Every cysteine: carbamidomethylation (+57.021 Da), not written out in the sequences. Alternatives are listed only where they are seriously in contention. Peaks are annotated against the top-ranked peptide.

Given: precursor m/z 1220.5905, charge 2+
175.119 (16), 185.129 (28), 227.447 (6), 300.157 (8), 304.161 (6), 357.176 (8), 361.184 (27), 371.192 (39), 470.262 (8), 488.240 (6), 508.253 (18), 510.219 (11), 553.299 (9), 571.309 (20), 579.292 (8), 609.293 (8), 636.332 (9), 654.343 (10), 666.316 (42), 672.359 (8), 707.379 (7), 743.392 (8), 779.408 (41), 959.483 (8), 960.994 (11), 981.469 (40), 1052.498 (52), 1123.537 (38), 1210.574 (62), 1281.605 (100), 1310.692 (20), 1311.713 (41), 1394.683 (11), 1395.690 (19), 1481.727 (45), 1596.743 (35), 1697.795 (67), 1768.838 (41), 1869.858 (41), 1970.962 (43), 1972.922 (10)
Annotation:
1281.61	y13
1697.80	y17
1210.57	y12
1052.50	y10
1481.73	y15
1970.96	y20
666.32	y6
1768.84	y18
1869.86	y19
779.41	y7
981.47	y9
371.19	b4
1123.54	y11
1596.74	y16
185.13	b2
361.18	y3
571.31	b6
508.25	y4
175.12	y1
1394.68	y14
654.34	b7-H2O
553.30	b6-H2O
579.29	y5
300.16	internal LAD
470.26	b5
743.39	b8
672.36	b7
959.48	b10
304.16	y2
Likeliest peptide: ALADVTTATDSIASAASDISAFGER (confidence 99%)
Error: -4.1 ppm
Intensity explained: 85%
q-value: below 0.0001
Protein match: Mammalian cell entry related domain protein (Pden_2315, A1B4G2)
Taxon: Paracoccus denitrificans

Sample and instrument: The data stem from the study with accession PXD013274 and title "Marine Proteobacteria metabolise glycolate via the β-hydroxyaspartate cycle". organism=Paracoccus denitrificans PD1222. Conditions of this sample: strain: PD1222; material: cells; time: mid-exponential phase; extract: SDS lysate, tryptic peptides (SP3). Enzymatic digestion was performed using trypsin. Spectra from Q Exactive.